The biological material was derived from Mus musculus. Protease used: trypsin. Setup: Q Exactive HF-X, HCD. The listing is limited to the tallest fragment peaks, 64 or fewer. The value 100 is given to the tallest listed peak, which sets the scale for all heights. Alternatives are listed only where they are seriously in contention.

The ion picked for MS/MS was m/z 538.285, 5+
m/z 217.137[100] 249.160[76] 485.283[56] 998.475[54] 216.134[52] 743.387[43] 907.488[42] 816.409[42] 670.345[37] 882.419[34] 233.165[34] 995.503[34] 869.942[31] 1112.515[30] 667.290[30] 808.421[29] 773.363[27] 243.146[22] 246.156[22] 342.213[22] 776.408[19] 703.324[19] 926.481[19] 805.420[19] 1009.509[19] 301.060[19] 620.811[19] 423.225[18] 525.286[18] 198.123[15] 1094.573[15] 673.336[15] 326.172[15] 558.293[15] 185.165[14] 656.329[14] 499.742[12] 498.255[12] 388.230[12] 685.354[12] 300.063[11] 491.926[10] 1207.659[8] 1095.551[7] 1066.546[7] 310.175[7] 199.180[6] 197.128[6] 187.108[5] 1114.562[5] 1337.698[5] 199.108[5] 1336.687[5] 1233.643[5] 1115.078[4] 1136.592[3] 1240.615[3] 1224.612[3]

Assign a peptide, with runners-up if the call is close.
MISKPIDSKDVHELVLSKEDFEK
Reliability: confident, 99%

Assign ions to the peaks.
217.137 is a_2, 743.387 is y_19(3+), 882.419 is y_7, 995.503 is y_8, 667.290 is y_5, 1009.509 is y_17(2+), 423.225 is y_3, 1094.573 is y_9, 673.336 is y_17(3+), 326.172 is internal PID, 558.293 is b_10(2+), 656.329 is internal PIDSKD, 498.255 is y_8(2+), 491.926 is y_12(3+), 1207.659 is y_10, 1114.562 is y_19(2+), 1337.698 is y_11 iso1, 1336.687 is y_11

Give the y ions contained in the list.
y3, y5, y7, y8, y9, y10, y11, y12, y17 and y19.